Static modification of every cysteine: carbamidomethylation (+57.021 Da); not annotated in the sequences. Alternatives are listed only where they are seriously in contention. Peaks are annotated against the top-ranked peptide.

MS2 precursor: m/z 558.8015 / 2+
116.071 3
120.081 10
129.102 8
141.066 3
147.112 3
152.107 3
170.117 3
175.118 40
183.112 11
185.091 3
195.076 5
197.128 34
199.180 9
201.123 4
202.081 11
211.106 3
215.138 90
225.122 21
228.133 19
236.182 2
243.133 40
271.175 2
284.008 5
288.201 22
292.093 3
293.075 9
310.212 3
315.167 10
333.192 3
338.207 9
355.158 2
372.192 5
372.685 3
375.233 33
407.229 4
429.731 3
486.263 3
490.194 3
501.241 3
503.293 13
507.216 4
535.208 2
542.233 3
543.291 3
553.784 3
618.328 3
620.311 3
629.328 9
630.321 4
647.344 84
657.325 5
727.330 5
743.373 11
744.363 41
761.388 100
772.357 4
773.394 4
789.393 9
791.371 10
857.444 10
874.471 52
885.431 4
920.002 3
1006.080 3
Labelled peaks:
- y1, 175.118
- y2, 288.201
- y3, 375.233
- y4, 503.293
- y6, 647.344
- y7, 761.388
- y8, 874.471
- b2, 243.133
- y2-NH3, 271.175
- y4-NH3, 486.263
- y5-NH3, 543.291
- y6-H2O, 629.328
- y6-NH3, 630.321
- y6-H2O^2, 315.167
- y7-H2O, 743.373
- y7-NH3, 744.363
- y7-H2O^2, 372.192
- y7-NH3^2, 372.685
- y8-NH3, 857.444
- b2-H2O, 225.122
- b3-H2O, 338.207
- a2, 215.138
- SI-H2O internal, 183.112
- SI internal, 201.123
- NS internal, 202.081
- LN internal, 228.133
Peptide call: ELLNSGQSIR - 99%
PTMs: none
Calculated mass: 1115.5935 Da
Mass error: -4.5 ppm
Intensity explained: 77%
Neutral mass: 1115.588 Da
Order taken from the database: E1-L2, S5-G6

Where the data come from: The sample derives from Homo sapiens. Fragmentation was carried out by HCD.